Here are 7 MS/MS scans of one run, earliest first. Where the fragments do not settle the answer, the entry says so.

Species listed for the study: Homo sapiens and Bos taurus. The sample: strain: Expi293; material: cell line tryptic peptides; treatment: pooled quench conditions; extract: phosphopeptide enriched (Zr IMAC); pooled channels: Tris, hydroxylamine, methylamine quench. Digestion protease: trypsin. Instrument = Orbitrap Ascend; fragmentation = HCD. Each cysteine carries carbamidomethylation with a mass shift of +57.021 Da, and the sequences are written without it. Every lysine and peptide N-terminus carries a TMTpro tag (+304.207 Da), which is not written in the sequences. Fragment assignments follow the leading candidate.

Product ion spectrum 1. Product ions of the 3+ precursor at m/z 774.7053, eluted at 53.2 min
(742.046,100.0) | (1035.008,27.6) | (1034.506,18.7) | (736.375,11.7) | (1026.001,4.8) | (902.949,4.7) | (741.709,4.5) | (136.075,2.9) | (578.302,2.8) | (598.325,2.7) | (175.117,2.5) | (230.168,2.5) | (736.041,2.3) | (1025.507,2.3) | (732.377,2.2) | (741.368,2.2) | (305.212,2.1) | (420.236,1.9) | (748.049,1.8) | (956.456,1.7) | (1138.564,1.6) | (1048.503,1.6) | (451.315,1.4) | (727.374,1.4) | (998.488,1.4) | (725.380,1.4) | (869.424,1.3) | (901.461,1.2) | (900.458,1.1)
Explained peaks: [(175.117, "y1 +R"), (420.236, "b1 +D"), (578.302, "b3 +SA"), (741.368, "b4 +Y"), (869.424, "b5 +Q"), (956.456, "b6 +S"), (598.325, "y6-H3PO4"), (902.949, "y16-H3PO4^2+"), (1025.507, "b16-H3PO4^2+"), (742.046, "precursor-H3PO4^3+"), (136.075, "imm. Y"), (305.212, "whole tag"), (1026.001, "b16-H3PO4^2+ isotope")]
Match: DSAYQSITHYRPVS[Phospho]ASR 45%; DSAYQSITHYRPVSAS[Phospho]R 40%
The doubt is over which residue is modified.
Source protein: Emerin (EMD, P50402)

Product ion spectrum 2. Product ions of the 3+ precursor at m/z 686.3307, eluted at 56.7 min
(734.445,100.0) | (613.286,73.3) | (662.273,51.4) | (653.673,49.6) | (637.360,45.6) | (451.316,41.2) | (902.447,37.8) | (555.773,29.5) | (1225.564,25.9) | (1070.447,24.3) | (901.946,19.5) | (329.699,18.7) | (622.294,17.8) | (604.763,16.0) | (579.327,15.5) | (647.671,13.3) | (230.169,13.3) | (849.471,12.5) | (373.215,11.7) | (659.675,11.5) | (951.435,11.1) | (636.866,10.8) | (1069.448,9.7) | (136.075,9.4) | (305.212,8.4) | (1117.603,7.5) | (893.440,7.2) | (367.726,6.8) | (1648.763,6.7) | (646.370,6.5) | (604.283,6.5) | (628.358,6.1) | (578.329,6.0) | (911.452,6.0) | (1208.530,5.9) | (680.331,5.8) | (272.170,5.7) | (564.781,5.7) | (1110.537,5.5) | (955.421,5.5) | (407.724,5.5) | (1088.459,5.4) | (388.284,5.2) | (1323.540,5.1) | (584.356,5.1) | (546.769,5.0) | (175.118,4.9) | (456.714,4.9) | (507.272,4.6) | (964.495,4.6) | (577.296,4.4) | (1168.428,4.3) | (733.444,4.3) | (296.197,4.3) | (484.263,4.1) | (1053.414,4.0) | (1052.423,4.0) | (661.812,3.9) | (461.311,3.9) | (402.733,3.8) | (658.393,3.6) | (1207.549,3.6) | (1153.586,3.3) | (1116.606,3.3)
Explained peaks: [(451.316, "y1 +K"), (734.445, "y3 +PW"), (367.726, "y3^2+"), (849.471, "y4 +D"), (964.495, "y5 +D"), (461.311, "b1 +R"), (604.763, "b7^2+"), (1323.540, "b8 +D"), (662.273, "b8^2+"), (658.393, "b3-H3PO4"), (329.699, "b3-H3PO4^2+"), (373.215, "b4-H3PO4^2+"), (456.714, "b5-H2O^2+"), (1110.537, "b7-H3PO4"), (555.773, "b7-H3PO4^2+"), (1225.564, "b8-H3PO4"), (613.286, "b8-H3PO4^2+"), (661.812, "b9-H3PO4^2+"), (653.673, "precursor-H3PO4^3+"), (680.331, "precursor-H2O^3+"), (136.075, "imm. Y"), (305.212, "whole tag")]
Match: RQS[Phospho]SSYDDPWK 95%
Calculated monoisotopic mass: 2055.9912 Da
Error: -10.2 ppm

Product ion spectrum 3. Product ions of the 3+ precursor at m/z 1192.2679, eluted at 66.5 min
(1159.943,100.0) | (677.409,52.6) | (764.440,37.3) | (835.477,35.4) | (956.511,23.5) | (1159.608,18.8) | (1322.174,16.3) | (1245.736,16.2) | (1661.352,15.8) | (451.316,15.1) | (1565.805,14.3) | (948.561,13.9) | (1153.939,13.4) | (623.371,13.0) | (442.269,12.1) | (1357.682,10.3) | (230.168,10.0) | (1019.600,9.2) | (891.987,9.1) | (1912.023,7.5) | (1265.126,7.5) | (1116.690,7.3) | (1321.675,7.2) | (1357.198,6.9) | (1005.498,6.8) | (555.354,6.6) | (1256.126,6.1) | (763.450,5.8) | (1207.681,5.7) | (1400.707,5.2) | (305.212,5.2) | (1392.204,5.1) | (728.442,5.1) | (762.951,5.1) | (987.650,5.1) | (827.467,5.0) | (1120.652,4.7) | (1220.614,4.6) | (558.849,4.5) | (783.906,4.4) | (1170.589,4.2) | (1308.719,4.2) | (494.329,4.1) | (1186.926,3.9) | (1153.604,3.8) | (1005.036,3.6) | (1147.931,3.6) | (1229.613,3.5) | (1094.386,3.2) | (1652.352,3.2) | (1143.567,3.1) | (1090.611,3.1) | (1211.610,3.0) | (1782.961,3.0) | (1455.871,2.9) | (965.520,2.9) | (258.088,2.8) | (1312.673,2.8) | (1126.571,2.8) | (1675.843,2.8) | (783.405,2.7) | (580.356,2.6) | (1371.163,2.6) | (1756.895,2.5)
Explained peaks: [(451.316, "y1 +K"), (580.356, "y2 +E"), (677.409, "y3 +P"), (764.440, "y4 +S"), (835.477, "y5 +A"), (948.561, "y6 +I"), (1019.600, "y7 +A"), (1120.652, "y8 +T"), (1207.681, "y9 +S"), (1308.719, "y10 +T"), (1565.805, "y12 +PC"), (783.405, "y12^2+"), (442.269, "b1 +H"), (555.354, "b2 +I"), (987.650, "b3 +K"), (494.329, "b3^2+"), (1116.690, "b4 +E"), (558.849, "b4^2+"), (1245.736, "b5 +E"), (623.371, "b5^2+"), (1455.871, "b7 +PL"), (728.442, "b7^2+"), (1005.498, "b11^2+"), (762.951, "b8-H3PO4^2+"), (827.467, "b9-H3PO4^2+"), (1782.961, "b10-H3PO4"), (891.987, "b10-H3PO4^2+"), (1912.023, "b11-H3PO4"), (956.511, "b11-H3PO4^2+"), (1005.036, "b12-H3PO4^2+"), (1229.613, "b16-H3PO4^2+"), (1265.126, "b17-H3PO4^2+"), (1321.675, "b18-H3PO4^2+"), (1357.198, "b19-H3PO4^2+"), (1400.707, "b20-H3PO4^2+"), (1159.608, "precursor-H3PO4^3+"), (258.088, "PC internal"), (305.212, "whole tag"), (763.450, "b8-H3PO4^2+ isotope"), (783.906, "y12^2+ isotope"), (1322.174, "b18-H3PO4^2+ isotope")]
Match: HIKEEPLS[Phospho]EEEPCTSTAIASPEK 99%
Calculated monoisotopic mass: 3573.8095 Da
Error: -7.7 ppm
Source protein: Nucleolar protein 58 (NOP58, Q9Y2X3)

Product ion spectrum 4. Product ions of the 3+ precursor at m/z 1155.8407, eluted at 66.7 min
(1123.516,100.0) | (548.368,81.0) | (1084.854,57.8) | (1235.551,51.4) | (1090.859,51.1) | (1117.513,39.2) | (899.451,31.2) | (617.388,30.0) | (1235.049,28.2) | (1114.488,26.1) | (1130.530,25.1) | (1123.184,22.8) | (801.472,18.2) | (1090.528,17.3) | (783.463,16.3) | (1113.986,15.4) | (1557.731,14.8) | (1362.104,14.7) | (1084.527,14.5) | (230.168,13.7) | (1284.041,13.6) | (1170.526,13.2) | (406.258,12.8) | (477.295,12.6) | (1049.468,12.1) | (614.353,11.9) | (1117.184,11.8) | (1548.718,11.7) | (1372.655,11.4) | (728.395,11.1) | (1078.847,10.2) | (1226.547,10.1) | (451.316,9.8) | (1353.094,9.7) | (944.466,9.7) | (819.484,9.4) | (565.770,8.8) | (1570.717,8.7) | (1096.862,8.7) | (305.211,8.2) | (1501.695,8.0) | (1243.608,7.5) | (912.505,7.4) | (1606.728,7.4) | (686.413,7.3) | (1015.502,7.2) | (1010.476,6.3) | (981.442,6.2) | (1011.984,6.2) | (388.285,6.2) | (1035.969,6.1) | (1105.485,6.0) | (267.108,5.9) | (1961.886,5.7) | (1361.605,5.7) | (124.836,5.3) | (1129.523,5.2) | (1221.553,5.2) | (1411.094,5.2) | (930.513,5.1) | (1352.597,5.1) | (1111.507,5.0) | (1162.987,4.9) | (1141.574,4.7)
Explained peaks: [(451.316, "y1 +K"), (548.368, "y2 +P"), (899.451, "y5 +PSS[Phospho]"), (1141.574, "y7 +LE"), (406.258, "b1 +T"), (477.295, "b2 +A"), (614.353, "b3 +H"), (728.395, "b4 +N"), (944.466, "b6 +SE"), (1015.502, "b7 +A"), (1130.530, "b8 +D"), (565.770, "b8^2+"), (1243.608, "b9 +L"), (1372.655, "b10 +E"), (1501.695, "b11 +E"), (1284.041, "b19^2+"), (617.388, "y3-H3PO4"), (801.472, "y5-H3PO4"), (930.513, "y6-H3PO4"), (1010.476, "y6-H2O"), (1570.717, "b12-H3PO4"), (1049.468, "b16-H3PO4^2+"), (1113.986, "b17-H3PO4^2+"), (1170.526, "b18-H3PO4^2+"), (1235.049, "b19-H3PO4^2+"), (1123.184, "precursor-H3PO4^3+"), (267.108, "EH internal"), (305.211, "whole tag"), (1114.488, "b17-H3PO4^2+ isotope"), (1235.551, "b19-H3PO4^2+ isotope")]
Match: TAHNSEADLEES[Phospho]FNEHELEPSS[Phospho]PK 98%
Calculated monoisotopic mass: 3464.5308 Da
Error: -8.8 ppm

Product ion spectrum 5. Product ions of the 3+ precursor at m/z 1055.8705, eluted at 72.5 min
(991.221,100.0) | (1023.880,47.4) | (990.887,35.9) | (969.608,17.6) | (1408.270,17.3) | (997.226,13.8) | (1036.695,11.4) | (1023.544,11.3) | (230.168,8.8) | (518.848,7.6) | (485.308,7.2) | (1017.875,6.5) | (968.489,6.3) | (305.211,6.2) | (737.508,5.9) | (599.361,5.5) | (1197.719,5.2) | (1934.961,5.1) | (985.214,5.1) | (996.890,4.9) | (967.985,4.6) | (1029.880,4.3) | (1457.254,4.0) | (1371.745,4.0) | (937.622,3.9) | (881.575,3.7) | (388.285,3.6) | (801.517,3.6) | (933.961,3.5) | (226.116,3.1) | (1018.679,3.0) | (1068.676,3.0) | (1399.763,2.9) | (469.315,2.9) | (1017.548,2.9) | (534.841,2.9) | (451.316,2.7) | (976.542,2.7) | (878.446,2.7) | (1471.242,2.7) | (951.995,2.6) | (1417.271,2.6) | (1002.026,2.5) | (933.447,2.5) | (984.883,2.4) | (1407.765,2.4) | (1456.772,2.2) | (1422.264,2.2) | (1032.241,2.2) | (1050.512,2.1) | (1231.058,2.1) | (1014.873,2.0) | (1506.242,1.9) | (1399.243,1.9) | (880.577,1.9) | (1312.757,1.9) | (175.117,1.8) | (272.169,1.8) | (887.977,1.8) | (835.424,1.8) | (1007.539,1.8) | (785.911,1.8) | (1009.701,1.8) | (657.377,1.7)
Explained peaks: [(175.117, "y1 +R"), (737.508, "b1 +K"), (937.622, "b3 +LS"), (469.315, "b3^2+"), (1036.695, "b4 +V"), (518.848, "b4^2+"), (1018.679, "b4-H2O"), (305.211, "whole tag")]
Match: KLSVS[Phospho]ENKES[Phospho]LTEDASEAR 20%; KLSVSENKES[Phospho]LTEDAS[Phospho]EAR 10%; KLSVSENKES[Phospho]LT[Phospho]EDASEAR 10%; KLSVS[Phospho]ENKESLT[Phospho]EDASEAR 5%
The doubt is over which residue is modified.

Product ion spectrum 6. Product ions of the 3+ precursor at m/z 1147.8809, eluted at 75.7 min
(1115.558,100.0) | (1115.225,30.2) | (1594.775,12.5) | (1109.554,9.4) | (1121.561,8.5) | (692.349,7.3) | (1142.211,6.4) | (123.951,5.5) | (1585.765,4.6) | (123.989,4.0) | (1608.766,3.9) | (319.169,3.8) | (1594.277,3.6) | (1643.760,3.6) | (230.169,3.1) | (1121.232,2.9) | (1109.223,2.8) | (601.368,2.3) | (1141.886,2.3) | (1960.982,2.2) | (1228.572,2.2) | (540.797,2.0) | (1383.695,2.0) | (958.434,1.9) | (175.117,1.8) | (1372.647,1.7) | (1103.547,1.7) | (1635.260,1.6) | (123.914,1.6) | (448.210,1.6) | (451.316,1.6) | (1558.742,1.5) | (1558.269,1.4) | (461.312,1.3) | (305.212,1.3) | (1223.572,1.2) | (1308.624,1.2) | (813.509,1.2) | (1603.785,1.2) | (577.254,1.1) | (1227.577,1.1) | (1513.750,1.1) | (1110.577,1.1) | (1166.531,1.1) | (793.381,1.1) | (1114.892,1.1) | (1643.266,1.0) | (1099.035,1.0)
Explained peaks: [(175.117, "y1 +R"), (319.169, "y3 +GS"), (448.210, "y4 +E"), (577.254, "y5 +E"), (540.797, "y7^2+ +AK"), (1383.695, "y10 +SSE"), (692.349, "y10^2+"), (1585.765, "y12 +SD"), (793.381, "y12^2+"), (958.434, "y15^2+ +NSE"), (1166.531, "y19^2+"), (461.312, "b1 +R"), (1110.577, "b7"), (601.368, "b3-H3PO4"), (1960.982, "b16-H3PO4"), (1115.225, "precursor-H3PO4^3+"), (1141.886, "precursor-H2O^3+"), (1142.211, "precursor-NH3^3+"), (305.212, "whole tag"), (1115.558, "precursor-H3PO4^3+ isotope")]
Match: RAS[Phospho]QGLLSSIENSESDSSEAKEEGSR 85%
Calculated monoisotopic mass: 3440.6554 Da
Error: -10.0 ppm
Source protein: Telomere-associated protein RIF1 (RIF1, Q5UIP0)

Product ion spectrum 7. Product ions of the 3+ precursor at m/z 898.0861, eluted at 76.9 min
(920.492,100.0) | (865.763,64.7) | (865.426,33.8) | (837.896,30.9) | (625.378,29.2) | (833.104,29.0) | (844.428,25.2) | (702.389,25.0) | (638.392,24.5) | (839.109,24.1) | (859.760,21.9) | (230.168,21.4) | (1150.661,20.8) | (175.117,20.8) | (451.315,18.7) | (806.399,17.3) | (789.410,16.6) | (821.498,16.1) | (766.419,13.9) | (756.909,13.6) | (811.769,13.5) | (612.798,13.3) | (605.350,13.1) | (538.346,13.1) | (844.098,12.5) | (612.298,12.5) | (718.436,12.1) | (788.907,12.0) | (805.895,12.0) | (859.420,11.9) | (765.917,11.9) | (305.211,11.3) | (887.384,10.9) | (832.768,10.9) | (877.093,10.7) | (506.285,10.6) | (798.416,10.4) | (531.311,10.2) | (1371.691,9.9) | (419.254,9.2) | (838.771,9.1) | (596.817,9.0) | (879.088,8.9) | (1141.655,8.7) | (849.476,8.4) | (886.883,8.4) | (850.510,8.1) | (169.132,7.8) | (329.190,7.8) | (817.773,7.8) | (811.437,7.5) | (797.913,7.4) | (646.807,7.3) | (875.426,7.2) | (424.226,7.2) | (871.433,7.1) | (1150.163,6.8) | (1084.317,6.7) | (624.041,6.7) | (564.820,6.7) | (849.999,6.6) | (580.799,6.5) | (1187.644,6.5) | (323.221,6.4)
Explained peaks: [(175.117, "y1 +R"), (702.389, "y6"), (612.298, "y10^2+"), (886.883, "y15^2+"), (419.254, "b1 +N"), (506.285, "b2 +S"), (605.350, "b3 +V"), (718.436, "b4 +L"), (920.492, "b6 +SD"), (1187.644, "b9 +PGL"), (329.190, "y3-CH4SO"), (638.392, "y6-CH4SO"), (646.807, "y11-H3PO4^2+"), (837.896, "y15-H3PO4^2+"), (1371.691, "b11-H3PO4"), (865.426, "precursor-H3PO4^3+"), (305.211, "whole tag"), (612.798, "y10^2+ isotope"), (865.763, "precursor-H3PO4^3+ isotope"), (887.384, "y15^2+ isotope")]
Match: NSVLSDPGLDS[Phospho]PRTS[Phospho]PVIM[Oxidation]AR 80%; NSVLSDPGLDS[Phospho]PRT[Phospho]SPVIM[Oxidation]AR 20%
The doubt is over which residue is modified.
Source protein: Rho guanine nucleotide exchange factor 11 (ARHGEF11, O15085)